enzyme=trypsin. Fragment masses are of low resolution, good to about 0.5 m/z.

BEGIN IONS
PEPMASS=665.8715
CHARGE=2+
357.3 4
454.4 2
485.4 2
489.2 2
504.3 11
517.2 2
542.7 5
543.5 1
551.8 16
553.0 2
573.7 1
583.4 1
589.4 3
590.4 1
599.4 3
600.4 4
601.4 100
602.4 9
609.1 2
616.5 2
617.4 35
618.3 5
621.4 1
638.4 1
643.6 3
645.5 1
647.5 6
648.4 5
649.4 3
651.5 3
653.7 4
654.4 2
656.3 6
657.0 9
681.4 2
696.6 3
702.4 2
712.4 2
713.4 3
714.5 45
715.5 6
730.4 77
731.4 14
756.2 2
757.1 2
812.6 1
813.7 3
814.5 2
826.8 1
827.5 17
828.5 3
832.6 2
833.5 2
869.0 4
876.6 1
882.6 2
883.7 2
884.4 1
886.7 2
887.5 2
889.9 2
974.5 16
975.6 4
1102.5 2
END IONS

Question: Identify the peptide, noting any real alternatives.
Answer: DLQFLIPETVR, secure, 99%

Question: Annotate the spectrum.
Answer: y5 (601.4), y6 (714.5), y8 (974.5), y9^2 (551.8), b5 (617.4), b6 (730.4), b5-NH3 (600.4), b6-H2O (712.4), b6-NH3 (713.4), a5 (589.4), b4 or y4 (504.3), y7 or b7 (827.5), prec-H2O^2 (657.0), y5 isotope (602.4), b5 isotope (618.3), y6 isotope (715.5), b6 isotope (731.4), y8 isotope (975.6)

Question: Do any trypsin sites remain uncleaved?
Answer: No, none.